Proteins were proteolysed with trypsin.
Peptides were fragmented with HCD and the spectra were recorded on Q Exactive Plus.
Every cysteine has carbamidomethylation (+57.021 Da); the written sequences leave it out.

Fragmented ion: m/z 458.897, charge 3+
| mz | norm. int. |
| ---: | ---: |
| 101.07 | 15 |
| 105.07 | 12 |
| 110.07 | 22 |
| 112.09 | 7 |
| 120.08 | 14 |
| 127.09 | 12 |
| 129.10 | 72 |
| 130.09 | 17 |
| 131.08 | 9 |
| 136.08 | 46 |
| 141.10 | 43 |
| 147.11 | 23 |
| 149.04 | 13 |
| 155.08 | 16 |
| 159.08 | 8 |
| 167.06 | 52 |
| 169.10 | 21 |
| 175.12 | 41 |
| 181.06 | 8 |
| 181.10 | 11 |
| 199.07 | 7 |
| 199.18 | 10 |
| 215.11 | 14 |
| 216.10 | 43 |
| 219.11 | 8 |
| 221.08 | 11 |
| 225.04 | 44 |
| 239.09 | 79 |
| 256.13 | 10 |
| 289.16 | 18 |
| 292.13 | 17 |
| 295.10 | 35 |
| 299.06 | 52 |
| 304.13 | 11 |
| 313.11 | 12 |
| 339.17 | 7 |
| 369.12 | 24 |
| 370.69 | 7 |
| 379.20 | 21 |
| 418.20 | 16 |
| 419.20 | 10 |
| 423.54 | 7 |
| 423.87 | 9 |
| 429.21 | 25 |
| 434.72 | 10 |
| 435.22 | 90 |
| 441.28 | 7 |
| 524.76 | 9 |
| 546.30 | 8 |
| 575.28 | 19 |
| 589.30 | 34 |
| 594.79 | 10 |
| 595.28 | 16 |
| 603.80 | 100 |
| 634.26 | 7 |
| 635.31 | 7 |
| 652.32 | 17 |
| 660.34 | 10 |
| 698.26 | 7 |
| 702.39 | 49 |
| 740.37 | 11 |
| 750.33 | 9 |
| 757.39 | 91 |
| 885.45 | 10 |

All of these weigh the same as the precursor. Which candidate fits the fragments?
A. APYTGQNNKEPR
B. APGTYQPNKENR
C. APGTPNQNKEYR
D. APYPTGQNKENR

Answer: B

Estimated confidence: 99%
Annotated peaks: 175.12 = y1, 289.16 = y2, 418.20 = y3, 546.30 = y4, 660.34 = y5, 757.39 = y6, 379.20 = y6^2, 885.45 = y7, 524.76 = y8^2, 575.28 = y9^2, 603.80 = y10^2, 652.32 = y11^2, 435.22 = y11^3, 169.10 = b2, 740.37 = y6-NH3, 370.69 = y6-NH3^2, 434.72 = y7-NH3^2, 594.79 = y10-H2O^2, 595.28 = y10-NH3^2, 141.10 = a2, 256.13 = int(PGT), 419.20 = int(PGTY), 101.07 = imm. Q, 112.09 = imm. R-NH3, 136.08 = imm. Y